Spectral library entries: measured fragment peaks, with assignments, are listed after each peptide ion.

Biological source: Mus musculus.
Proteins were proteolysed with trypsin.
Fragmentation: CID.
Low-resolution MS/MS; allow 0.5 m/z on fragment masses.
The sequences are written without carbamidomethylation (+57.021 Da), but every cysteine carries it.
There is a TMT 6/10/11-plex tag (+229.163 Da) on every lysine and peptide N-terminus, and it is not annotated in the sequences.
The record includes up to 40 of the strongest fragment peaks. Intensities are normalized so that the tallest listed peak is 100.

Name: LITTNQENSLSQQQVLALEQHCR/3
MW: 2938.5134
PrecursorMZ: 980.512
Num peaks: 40
456.3 25 b2
472.2 25 y3
600.2 52 y4
606.8 22
615.6 29
616.2 21
729.1 60 y5
730.0 26 y5 iso1
799.0 19 y13²⁺
842.2 43 y6
843.4 22
844.2 21
890.7 23
899.1 34 y15²⁺
900.3 22
908.3 44 b14²⁺
913.2 74 y7
914.1 43 y7 iso1
928.1 26
940.3 26
942.0 25
945.4 19
946.6 20
949.4 77
957.6 100 b15²⁺
959.7 31
963.0 43
971.5 19
1026.4 81 y8
1027.4 34 y8 iso1
1029.4 34 b7
1030.4 22 b7 iso1
1040.4 21 b17-H2O²⁺
1125.4 39 y9
1253.6 28 y10
1303.5 23 b21²⁺
1343.6 51 b10
1344.4 28 b10 iso1
1381.6 23 y11
1431.4 19
Certainty: 0.99

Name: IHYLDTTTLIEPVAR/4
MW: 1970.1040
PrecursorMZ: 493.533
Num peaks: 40
221.6 12 y4²⁺
243.1 6
246.1 7 y2
286.1 6 y5²⁺
342.8 12 y6²⁺
376.1 6
424.0 25 y4-H2O
429.9 15
431.0 7
442.1 74 y4
443.2 16 y4 iso1
446.2 4
457.9 10
461.3 4
467.6 100
471.4 4
475.7 24
477.9 14
480.5 38
481.7 6
484.6 12
487.7 4
490.1 4
504.4 5
510.6 90
517.7 4
523.2 5
553.1 6 y5-H2O
562.1 9
571.1 25 y5
572.1 8 y5 iso1
578.7 10 b8-H2O²⁺
587.8 16 b8²⁺
609.9 5
635.5 35 b9-H2O²⁺
644.4 72 b9²⁺
684.1 7 y6
700.9 47 b10²⁺
747.2 4
765.4 27 b11²⁺
Certainty: 0.99

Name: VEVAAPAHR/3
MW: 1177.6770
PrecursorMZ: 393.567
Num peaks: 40
240.6 90 y4²⁺
248.2 10
276.1 14 y5²⁺
314.7 26 b4²⁺
350.2 17 b5²⁺
358.5 18
361.0 15 y7²⁺
361.9 12
363.0 31
364.0 13
367.4 82
372.8 13
375.9 21
376.7 22
377.4 30
380.5 20
381.6 11
382.8 63 y3
384.9 27
386.1 37
387.2 31
388.1 15
389.3 44
414.2 25
415.1 12
416.4 15
441.8 13
447.8 14
450.0 10
457.9 20 b2
472.0 55
473.0 34
480.1 93 y4
481.1 19 y4 iso1
483.8 100
514.2 15
551.1 12 y5
557.1 23 b3
628.4 77
699.1 41 b5
Certainty: 0.95

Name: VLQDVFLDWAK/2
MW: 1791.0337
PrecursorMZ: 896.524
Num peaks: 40
329.2 9 b1
376.3 14 y1
442.3 9 b2
447.3 9 y2
570.3 10 b3
633.2 95 y3
634.2 10 y3 iso1
685.2 57 b4
686.2 6 b4 iso1
748.2 10 y4
784.2 19 b5
822.1 3
861.3 11 y5
870.4 4
875.0 5
877.3 3
878.4 4
884.2 3
887.5 18 p-H2O²⁺
888.5 3
931.3 10 b6
932.4 4 b6 iso1
970.2 3
1008.5 21 y6
1036.9 4
1044.4 15 b7
1107.5 39 y7
1108.5 4 y7 iso1
1159.0 3
1159.7 100 b8
1222.6 14 y8
1345.5 6 b9
1350.7 10 y9
1416.5 11 b10
1463.6 21 y10
1464.7 5 y10 iso1
1633.7 6
1634.9 9
1636.5 6
1637.7 7
Certainty: 0.99